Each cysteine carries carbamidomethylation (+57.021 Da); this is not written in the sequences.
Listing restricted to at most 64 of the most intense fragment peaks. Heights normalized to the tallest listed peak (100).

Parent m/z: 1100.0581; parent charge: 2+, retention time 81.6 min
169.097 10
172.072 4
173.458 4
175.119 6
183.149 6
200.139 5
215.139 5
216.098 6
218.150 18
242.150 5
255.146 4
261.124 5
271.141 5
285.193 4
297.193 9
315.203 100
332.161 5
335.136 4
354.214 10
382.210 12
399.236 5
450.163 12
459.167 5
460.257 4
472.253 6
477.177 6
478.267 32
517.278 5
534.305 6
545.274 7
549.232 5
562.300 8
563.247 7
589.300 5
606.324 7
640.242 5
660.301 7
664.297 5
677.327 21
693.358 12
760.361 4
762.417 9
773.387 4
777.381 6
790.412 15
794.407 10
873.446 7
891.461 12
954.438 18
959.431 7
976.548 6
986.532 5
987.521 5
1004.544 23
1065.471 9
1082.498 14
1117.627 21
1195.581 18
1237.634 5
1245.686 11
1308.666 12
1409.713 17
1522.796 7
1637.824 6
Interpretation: KVGNYDITLLQCTSQYPAK
How sure: 99%
Modifications: only the fixed ones
Chemical formula: C97H155N25O31S
Calculated mass: 2198.1042 Da
Precursor error: -1.1 ppm
Explained intensity: 87%
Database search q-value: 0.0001
Protein: Pseudaminic acid synthase (pseI, D5RFF8)
Position in protein: 328-346
Species: Fusobacterium nucleatum
Order taken from the database: K1-G3, A18-K19
Explained peaks:
- internal PA, 169.10
- internal GN, 172.07
- y2-H2O, 200.14
- internal IT, 215.14
- internal SQ, 216.10
- y2, 218.15
- internal LQ, 242.15
- internal YP, 261.12
- internal VGN, 271.14
- b3, 285.19
- y3-H2O, 297.19
- y3, 315.20
- internal YPA, 332.16
- internal GNY, 335.14
- b4-NH3, 382.21
- b4, 399.24
- internal GNYD, 450.16
- y4-H2O, 460.26
- internal QCTS, 477.18
- y4, 478.27
- a5, 534.31
- b5-NH3, 545.27
- b5, 562.30
- y5-NH3, 589.30
- y5, 606.32
- b6-NH3, 660.30
- b6, 677.33
- y6, 693.36
- a7, 762.42
- b7-NH3, 773.39
- y7-NH3, 777.38
- b7, 790.41
- y7, 794.41
- b8-H2O, 873.45
- b8, 891.46
- y8, 954.44
- a9, 976.55
- b9-H2O, 986.53
- b9-NH3, 987.52
- b9, 1004.54
- y9-NH3, 1065.47
- y9, 1082.50
- b10, 1117.63
- y10, 1195.58
- b11, 1245.69
- y11, 1308.67
- y12, 1409.71
- y13, 1522.80
- y14, 1637.82

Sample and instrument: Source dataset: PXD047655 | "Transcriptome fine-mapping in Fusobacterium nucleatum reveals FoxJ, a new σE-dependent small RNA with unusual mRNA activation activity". The specimen is from Fusobacterium nucleatum subsp. nucleatum ATCC 23726. Digest: trypsin. Instrument: Orbitrap Fusion, HCD.